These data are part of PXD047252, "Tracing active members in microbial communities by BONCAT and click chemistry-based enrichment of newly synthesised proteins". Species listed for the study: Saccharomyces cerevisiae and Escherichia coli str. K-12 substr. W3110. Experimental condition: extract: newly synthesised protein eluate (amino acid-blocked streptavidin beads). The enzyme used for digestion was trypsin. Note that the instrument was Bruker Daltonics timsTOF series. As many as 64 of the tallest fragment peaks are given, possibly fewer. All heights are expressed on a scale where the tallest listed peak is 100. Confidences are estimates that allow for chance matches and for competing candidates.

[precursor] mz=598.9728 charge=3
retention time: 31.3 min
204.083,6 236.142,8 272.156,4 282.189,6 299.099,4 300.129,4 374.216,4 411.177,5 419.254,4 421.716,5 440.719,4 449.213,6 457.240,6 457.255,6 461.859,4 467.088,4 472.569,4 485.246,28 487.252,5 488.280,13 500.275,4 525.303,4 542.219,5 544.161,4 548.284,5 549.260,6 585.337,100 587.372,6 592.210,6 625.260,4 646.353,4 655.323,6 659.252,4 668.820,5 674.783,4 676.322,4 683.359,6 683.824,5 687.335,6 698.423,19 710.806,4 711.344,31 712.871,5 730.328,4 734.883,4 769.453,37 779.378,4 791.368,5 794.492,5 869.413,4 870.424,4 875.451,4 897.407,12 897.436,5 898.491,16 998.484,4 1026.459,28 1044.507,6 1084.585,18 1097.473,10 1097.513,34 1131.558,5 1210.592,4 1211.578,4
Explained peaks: y4 at 488.280, y5 +P at 585.337, y6 +L at 698.423, y7 +A at 769.453, y8 +E at 898.491, y9 +W at 1084.585, b4 at 485.246, b6 +PE at 711.344, b7 +W at 897.407, b7^2 at 449.213, b8 +E at 1026.459, b9 +A at 1097.513, b9^2 at 549.260, b10 +L at 1210.592, a4 at 457.255
Rank 1: ERAQPEWEALPAIER [0.99]
PTMs: none
Theoretical neutral mass: 1793.9060 Da
Precursor error: -5.3 ppm
Bond coverage: 7 of 14
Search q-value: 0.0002
Source protein: Lactaldehyde dehydrogenase (aldA, P25553)
Residues: 54-68
Species: Escherichia coli